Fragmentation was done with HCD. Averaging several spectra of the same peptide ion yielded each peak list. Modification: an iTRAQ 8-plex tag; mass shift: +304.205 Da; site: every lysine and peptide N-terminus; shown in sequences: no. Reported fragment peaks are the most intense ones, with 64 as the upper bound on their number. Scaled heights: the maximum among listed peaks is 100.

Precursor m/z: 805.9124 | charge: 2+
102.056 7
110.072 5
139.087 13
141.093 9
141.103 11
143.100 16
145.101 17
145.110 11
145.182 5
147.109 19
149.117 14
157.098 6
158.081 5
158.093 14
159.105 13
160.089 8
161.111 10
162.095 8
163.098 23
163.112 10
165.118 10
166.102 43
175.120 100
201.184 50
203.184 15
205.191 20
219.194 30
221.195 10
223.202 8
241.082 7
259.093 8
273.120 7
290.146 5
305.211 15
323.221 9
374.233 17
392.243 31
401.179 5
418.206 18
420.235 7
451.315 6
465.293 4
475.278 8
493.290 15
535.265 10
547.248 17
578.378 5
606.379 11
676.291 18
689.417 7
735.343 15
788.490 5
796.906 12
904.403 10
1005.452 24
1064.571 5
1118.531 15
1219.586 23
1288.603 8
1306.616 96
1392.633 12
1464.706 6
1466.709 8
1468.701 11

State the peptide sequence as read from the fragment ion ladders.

Since the precursor at m/z 805.9124 has charge 2+, its neutral mass is 1609.810 Da.

Take water plus a proton (19.018) as the start and read the y series from the C-terminus:
y1 175.120: +156.102 = R
y2 290.146: +115.026 = D
y3 418.206: +128.060 = Q
y4 547.248: +129.042 = E
y5 676.291: +129.043 = E
y7 904.403: +228.112 = a mass that would fit D + L/I, or E + V, or M + P
y8 1005.452: +101.049 = T
y9 1118.531: +113.079 = L/I
y10 1219.586: +101.055 = T
From the last y ion up to MH+: 391.23 = S with the terminal +304.21

For the b series, read from the N-terminus and start from a proton (1.007):
b1 392.243: +391.236 = S with the terminal +304.21
b2 493.290: +101.047 = T
b3 606.379: +113.089 = L/I
b ion 1064.571: +458.192 = a stretch of undetermined residues

Combined: STLT[228.112 Da]EEQDR. These steps give only the mass of each gap. L = Leu or Ile.

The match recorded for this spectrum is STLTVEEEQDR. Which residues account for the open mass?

228.112 = VE (calculated 228.111)
Peptide mass: 1609.810 Da (calculated).

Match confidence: 99%
Assignments: {"102.056": "E immonium", "158.093": "y1-NH3", "175.120": "y1", "273.120": "y2-NH3", "290.146": "y2", "305.211": "whole tag", "392.243": "b1", "401.179": "y3-NH3", "418.206": "y3", "465.293": "a2", "475.278": "b2-H2O", "493.290": "b2", "547.248": "y4", "578.378": "a3", "606.379": "b3", "676.291": "y5", "689.417": "b4-H2O", "788.490": "b5-H2O", "796.906": "parent-H2O++", "904.403": "y7", "1005.452": "y8", "1064.571": "b7", "1118.531": "y9", "1219.586": "y10"}